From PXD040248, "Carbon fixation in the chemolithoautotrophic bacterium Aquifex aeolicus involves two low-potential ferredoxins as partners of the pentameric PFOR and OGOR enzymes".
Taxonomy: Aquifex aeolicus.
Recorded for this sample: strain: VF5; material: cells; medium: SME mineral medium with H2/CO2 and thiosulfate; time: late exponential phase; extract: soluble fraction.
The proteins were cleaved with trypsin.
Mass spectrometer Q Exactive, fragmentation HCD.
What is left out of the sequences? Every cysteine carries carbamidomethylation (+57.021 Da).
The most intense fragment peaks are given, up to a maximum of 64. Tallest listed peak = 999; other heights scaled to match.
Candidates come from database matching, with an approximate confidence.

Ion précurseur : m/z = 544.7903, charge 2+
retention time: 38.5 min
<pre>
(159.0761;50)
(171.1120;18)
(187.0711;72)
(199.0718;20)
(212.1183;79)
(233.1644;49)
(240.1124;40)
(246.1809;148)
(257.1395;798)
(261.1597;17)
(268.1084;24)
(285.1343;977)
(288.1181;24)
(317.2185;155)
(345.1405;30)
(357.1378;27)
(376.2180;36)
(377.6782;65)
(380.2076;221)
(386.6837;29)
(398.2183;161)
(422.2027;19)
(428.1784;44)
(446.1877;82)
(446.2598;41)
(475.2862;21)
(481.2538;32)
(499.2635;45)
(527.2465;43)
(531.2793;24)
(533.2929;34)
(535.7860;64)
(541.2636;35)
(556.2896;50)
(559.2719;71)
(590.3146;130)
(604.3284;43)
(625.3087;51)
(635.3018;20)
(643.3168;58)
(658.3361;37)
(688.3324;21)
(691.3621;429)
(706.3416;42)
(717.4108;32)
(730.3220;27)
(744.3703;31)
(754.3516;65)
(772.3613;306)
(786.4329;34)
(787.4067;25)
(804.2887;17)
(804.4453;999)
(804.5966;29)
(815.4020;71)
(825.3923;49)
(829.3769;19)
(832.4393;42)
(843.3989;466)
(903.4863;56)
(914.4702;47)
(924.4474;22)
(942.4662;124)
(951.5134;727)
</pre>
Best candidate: HFITGSEAVK 99%
Mods: none
Molecular formula: C49H77N13O15
Theoretical neutral mass: 1087.5662 Da
Bonds covered: 9 of 9
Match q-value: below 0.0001
Taxon: Aquifex aeolicus
Precursor neutral mass: 1087.566 Da
Stretches of unproven order: none
Annotated peaks: 804.45 [y8]; 285.13 [b2]; 257.14 [a2]; 951.51 [y9]; 843.40 [b8]; 691.36 [y7]; 772.36 [b7]; 380.21 [b3-H2O]; 398.22 [b3]; 317.22 [y3]; 246.18 [y2]; 590.31 [y6]; 942.47 [b9]; 815.40 [a8]; 377.68 [b7-H2O++]; 754.35 [b7-H2O]; 535.79 [p-H2O++]; 643.32 [b6]; 625.31 [b6-H2O]; 556.29 [b5]; 159.08 [internal-TG]; 825.39 [b8-H2O]; 233.16 [internal-FI-CO]; 914.47 [a9]; 499.26 [b4]; 446.26 [y4]; 786.43 [y8-H2O]; 533.29 [y5]; 481.25 [b4-H2O]; 744.37 [a7]; 345.14 [internal-GSEA]; 386.68 [b7++]; 288.12 [internal-SEA]; 422.20 [b8++]; 171.11 [internal-AV]; 261.16 [internal-FI]
Probable second peptide in the scan: GEADLEVTQK (2+, m/z 545.27): 187.07 [b2]; 376.22 [y3]; 475.29 [y4]; 604.33 [y5]; 717.41 [y6]; 832.44 [y7]